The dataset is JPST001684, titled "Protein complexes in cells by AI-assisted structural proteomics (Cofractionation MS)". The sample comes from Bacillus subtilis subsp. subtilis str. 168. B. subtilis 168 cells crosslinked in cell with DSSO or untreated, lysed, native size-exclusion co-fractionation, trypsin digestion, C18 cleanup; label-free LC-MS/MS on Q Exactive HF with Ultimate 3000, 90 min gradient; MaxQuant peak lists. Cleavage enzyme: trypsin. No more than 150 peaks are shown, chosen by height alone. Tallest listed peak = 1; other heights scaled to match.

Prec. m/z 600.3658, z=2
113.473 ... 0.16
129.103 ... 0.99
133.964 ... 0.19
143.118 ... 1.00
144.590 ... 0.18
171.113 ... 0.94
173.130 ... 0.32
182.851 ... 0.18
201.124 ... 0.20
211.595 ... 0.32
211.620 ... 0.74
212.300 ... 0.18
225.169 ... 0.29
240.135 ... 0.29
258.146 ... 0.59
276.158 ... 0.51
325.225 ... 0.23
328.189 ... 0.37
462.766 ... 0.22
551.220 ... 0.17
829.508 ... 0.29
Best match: VASLLVDLLKE
ID confidence: very likely, 90%
Elemental formula: C55H98N12O17
Calculated monoisotopic mass: 1198.7173 Da
Mass error: -0.2 ppm
Intensity explained: 54%
Taxon: Bacillus subtilis
Measured neutral mass: 1198.717 Da
Ions assigned:
mz,ion
276.158,y2
829.508,y7
171.113,b2
258.146,b3
240.135,b3-H2O
143.118,a2
173.130,SL-CO internal
201.124,SL internal
328.189,LVD internal